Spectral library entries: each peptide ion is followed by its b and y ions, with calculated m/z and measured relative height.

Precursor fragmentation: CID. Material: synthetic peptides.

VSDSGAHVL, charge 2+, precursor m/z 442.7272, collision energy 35
132.1019 1 y1
187.1077 34 b2
220.1368 1 y4 2+
231.1703 3 y2
292.1635 1 y6 2+
302.1347 8 b3
327.6457 2 b7 2+
349.6770 2 y7 2+
368.2292 16 y3
377.1799 21 b8 2+
389.1667 12 b4
393.1931 3 y8 2+
446.1881 1 b5
496.2878 25 y5
517.2253 3 b6
583.3198 28 y6
654.2842 6 b7
698.3468 100 y7
753.3526 7 b8
785.3788 43 y8

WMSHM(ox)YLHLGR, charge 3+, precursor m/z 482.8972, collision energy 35
173.1159 2 y3 2+
175.1190 5 y1
232.1404 4 y2
241.6453 5 y4 2+
298.1874 4 y5 2+
318.1271 15 b2
345.1303 12 b5 2+
345.2245 12 y3
405.1591 6 b3
426.6620 6 b6 2+
453.2367 3 y7 2+
482.2834 1 y4
483.2040 1 b7 2+
521.7662 14 y8 2+
542.2180 2 b4
551.7335 4 b8 2+
565.2822 100 y9 2+
595.3674 8 y5
608.2755 8 b9 2+
630.8024 31 y10 2+
689.2534 2 b5
758.4308 2 y6
852.3168 3 b6
905.4662 3 y7
965.4008 1 b7

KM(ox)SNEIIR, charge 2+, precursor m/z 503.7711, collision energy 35
175.1190 12 y1
239.1099 1 b4 2+
276.1376 10 b2
288.2030 8 y2
322.6899 1 y5 2+
360.1733 1 b6 2+
363.1697 2 b3
366.2060 7 y6 2+
401.2871 15 y3
416.7153 4 b7 2+
439.7237 13 y7 2+
477.2126 6 b4
530.3297 5 y4
606.2552 4 b5
644.3726 10 y5
719.3392 4 b6
731.4046 63 y6
832.4233 12 b7
878.4400 100 y7

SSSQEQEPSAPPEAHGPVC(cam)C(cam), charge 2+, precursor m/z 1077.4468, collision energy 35
339.0791 1 y2
390.1619 1 b4
438.1476 1 y3
519.2045 2 b5
535.2003 1 y4
592.2218 2 y5
647.2631 3 b6
689.7975 1 y13 2+
729.2807 2 y6
754.3188 1 y14 2+
776.3057 14 b7
781.8395 1 b15 2+
800.3178 6 y7
810.3502 1 b16 2+
818.3481 2 y15 2+
873.3585 1 b8
882.8694 3 y16 2+
929.3604 1 y8
946.8987 2 y17 2+
960.3905 4 b9
1026.4132 3 y9
1031.4276 51 b10
1123.4659 100 y10
1128.4803 1 b11
1194.5031 6 y11
1281.5350 2 y12
1354.5757 1 b13
1378.5879 73 y13
1425.6128 2 b14
1507.6304 6 y14
1562.6718 2 b15
1619.6932 2 b16
1635.6890 1 y15
1716.7460 1 b17
1764.7316 1 y16
1815.8145 5 b18
1892.7902 1 y17

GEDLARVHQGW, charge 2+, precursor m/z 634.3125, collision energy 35
187.0713 2 b2
205.0972 6 y1
262.1186 3 y2
302.0983 8 b3
371.1981 1 b7 2+
390.1772 13 y3
415.1823 2 b4
427.2250 1 y7 2+
439.7276 18 b8 2+
483.7670 27 y8 2+
486.2195 3 b5
503.7569 100 b9 2+
527.2361 22 y4
532.2676 63 b10 2+
541.2805 37 y9 2+
605.8018 1 y10 2+
626.3045 15 y5
642.3206 11 b6
741.3890 28 b7
782.4056 12 y6
853.4427 14 y7
878.4479 83 b8
966.5268 3 y8
1006.5065 5 b9
1063.5280 2 b10
1081.5537 4 y9

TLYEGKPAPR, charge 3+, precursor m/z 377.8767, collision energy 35
172.1080 1 y3 2+
175.1190 1 y1
215.1390 10 b2
220.6344 2 y4 2+
272.1717 1 y2
284.6819 1 y5 2+
313.1927 3 y6 2+
343.2088 1 y3
346.6843 2 b6 2+
377.7140 1 y7 2+
395.2107 1 b7 2+
430.7292 1 b8 2+
440.2616 4 y4
459.2456 100 y8 2+
479.2556 1 b9 2+
507.2449 1 b4
515.7877 6 y9 2+
564.2664 1 b5
568.3566 1 y5
625.3780 1 y6
692.3614 1 b6
754.4206 1 y7
789.4141 1 b7

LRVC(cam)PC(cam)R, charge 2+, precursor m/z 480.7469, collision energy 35
175.1190 23 y1
265.1494 1 b4 2+
270.1924 20 b2
313.6758 3 b5 2+
335.1496 5 y2
346.1544 2 y5 2+
369.2609 8 b3
393.6911 4 b6 2+
424.2049 18 y6 2+
432.2024 54 y3
529.2915 64 b4
592.2330 45 y4
626.3443 5 b5
691.3015 100 y5
786.3749 37 b6
847.4025 1 y6

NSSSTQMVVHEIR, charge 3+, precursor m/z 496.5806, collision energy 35
175.1190 1 y1
202.0822 17 b2
209.1264 1 y3 2+
277.6559 2 y4 2+
288.2030 4 y2
289.1143 2 b3
327.1901 2 y5 2+
376.1463 1 b4
376.7243 4 y6 2+
442.2446 4 y7 2+
477.1940 1 b5
506.2738 5 y8 2+
536.2480 1 b10 2+
554.3045 3 y4
556.7977 13 y9 2+
600.3137 63 y10 2+
600.7693 63 b11 2+
605.2526 1 b6
643.8297 100 y11 2+
653.3729 3 y5
687.3457 12 y12 2+
736.2930 1 b7
752.4413 1 y6
835.3615 1 b8
883.4818 1 y7
1011.5404 1 y8
1112.5881 1 y9
1200.5314 1 b11

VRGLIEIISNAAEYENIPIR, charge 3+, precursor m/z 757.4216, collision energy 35
256.1768 1 b2
270.1868 1 b5 2+
288.2030 1 y2
306.6950 1 y5 2+
313.1983 1 b3
371.2163 1 y6 2+
385.2558 100 y3
391.2502 1 b7 2+
426.2823 1 b4
447.7922 2 b8 2+
452.7480 1 y7 2+
498.3398 12 y4
517.2693 1 y8 2+
539.3664 3 b5
548.3297 2 b10 2+
583.8482 19 b11 2+
588.3064 1 y10 2+
612.3828 9 y5
619.3668 8 b12 2+
645.3279 3 y11 2+
668.4090 2 b6
683.8881 21 b13 2+
688.8439 2 y12 2+
741.4254 12 y6
745.3859 2 y13 2+
765.4197 2 b14 2+
781.4930 5 b7
801.9279 1 y14 2+
829.9410 14 b15 2+
866.4492 1 y15 2+
886.9625 56 b16 2+
894.5771 5 b8
904.4887 19 y7
922.9913 1 y16 2+
979.5333 1 y17 2+
981.6091 2 b9
992.0309 4 b18 2+
1008.0440 1 y18 2+
1033.5312 11 y8
1086.0946 1 y19 2+
1095.6521 1 b10
1104.5684 12 y9
1166.6892 2 b11
1175.6055 2 y10
1237.7263 1 b12
1289.6484 1 y11
1366.7689 1 b13
1376.6804 1 y12
1489.7645 1 y13
1529.8323 1 b14
1602.8486 1 y14
1731.8912 1 y15

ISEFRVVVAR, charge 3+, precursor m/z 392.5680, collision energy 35
173.1159 13 y3 2+
175.1190 1 y1
201.1234 19 b2
246.1561 2 y2
272.1843 1 y5 2+
317.1714 3 b5 2+
330.1660 1 b3
345.2245 14 y3
366.7056 4 b6 2+
416.2398 7 b7 2+
423.7690 1 y7 2+
444.2929 4 y4
465.7740 1 b8 2+
477.2344 1 b4
488.2903 100 y8 2+
501.2926 1 b9 2+
543.3613 2 y5
633.3355 1 b5
699.4624 1 y6
732.4039 2 b6
831.4723 1 b7